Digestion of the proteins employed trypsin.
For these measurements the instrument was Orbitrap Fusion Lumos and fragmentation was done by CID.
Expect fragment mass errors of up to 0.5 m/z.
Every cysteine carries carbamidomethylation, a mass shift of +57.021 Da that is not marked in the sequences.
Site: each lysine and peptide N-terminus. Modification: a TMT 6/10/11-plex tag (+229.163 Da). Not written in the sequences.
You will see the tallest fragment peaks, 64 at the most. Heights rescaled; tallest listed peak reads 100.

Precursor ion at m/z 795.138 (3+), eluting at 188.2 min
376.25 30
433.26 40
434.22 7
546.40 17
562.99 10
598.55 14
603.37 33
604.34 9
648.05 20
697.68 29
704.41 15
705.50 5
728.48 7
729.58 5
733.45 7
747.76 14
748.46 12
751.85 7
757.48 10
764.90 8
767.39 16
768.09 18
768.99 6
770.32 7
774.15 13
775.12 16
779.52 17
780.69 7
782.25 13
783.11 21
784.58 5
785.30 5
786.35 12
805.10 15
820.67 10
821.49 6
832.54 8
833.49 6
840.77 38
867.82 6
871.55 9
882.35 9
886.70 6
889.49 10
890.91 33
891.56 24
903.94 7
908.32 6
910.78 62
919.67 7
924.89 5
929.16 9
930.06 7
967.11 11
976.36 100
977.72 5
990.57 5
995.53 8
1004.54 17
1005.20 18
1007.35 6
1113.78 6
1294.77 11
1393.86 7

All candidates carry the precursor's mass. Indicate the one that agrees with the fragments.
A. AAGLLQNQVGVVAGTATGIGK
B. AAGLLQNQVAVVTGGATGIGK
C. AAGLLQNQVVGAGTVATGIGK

It is B, AAGLLQNQVAVVTGGATGIGK. Series b and y, matched ions: 9 for A, 13 for B and 8 for C.

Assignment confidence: high
Annotated peaks:
- y1+ +K, 376.25
- y2+ +G, 433.26
- y3+ +I, 546.40
- y4+ +G, 603.37
- y5+ +T, 704.41
- y7+ +GA, 832.54
- y8+ +G, 889.49
- y9+ +T, 990.57
- b9++, 562.99
- b10++ +A, 598.55
- b11+ +V, 1294.77
- b11++, 648.05
- b12+ +V, 1393.86
- b12++, 697.68
- b15++ +TGG, 805.10
- b16++ +A, 840.77
- b17++ +T, 890.91
- b18++ +G, 919.67
- b19++ +I, 976.36
- b20++ +G, 1004.54
- y6-H2O+, 757.48
- y8-H2O+, 871.55
- b14-H2O++, 767.39
- b18-H2O++, 910.78
- b19-H2O++, 967.11
- b20-H2O++, 995.53
- y2+ isotope, 434.22
- y4+ isotope, 604.34
- y5+ isotope, 705.50